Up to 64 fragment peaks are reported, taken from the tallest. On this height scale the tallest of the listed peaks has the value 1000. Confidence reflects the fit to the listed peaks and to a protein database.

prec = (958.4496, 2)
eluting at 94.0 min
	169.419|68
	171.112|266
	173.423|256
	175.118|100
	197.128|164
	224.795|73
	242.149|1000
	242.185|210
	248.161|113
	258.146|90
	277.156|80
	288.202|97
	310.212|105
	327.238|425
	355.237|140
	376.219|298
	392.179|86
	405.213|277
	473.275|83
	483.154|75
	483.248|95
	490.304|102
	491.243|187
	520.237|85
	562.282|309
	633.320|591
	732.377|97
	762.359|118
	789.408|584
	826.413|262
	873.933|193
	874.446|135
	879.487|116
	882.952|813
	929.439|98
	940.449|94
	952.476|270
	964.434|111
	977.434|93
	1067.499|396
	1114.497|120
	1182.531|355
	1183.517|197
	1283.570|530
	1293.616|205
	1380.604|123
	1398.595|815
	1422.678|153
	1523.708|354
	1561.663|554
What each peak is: y(2)+ = 248.161 | y(4)+ = 376.219 | y(5)+ = 491.243 | y(6)+ = 562.282 | y(8)+ = 732.377 | y(9)+ = 789.408 | y(10)+ = 952.476 | y(11)+ = 1067.499 | y(12)+ = 1182.531 | y(14)+ = 1398.595 | y(15)+ = 1561.663 | b(2)+ = 171.112 | b(3)+ = 242.149 | b(4)+ = 355.237 | b(6)+ = 633.320 | b(9)+ = 964.434 | b(12)+ = 1283.570 | y(14)-H2O+ = 1380.604 | a(4)+ = 327.238 | internal-LY = 277.156 | internal-LYD = 392.179 | internal-GALY = 405.213
Potential peptides:
1. IGALYDTDDYGVAADGATK 0.99
Modified residues: none
Theoretical neutral mass: 1914.8847 Da
Error: -0.0 ppm
Explained intensity: 63%
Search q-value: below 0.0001
Precursor neutral mass: 1914.885 Da

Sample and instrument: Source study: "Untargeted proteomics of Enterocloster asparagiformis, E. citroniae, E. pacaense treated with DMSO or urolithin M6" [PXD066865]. The digest was prepared with trypsin. Spectra were acquired on Orbitrap Fusion.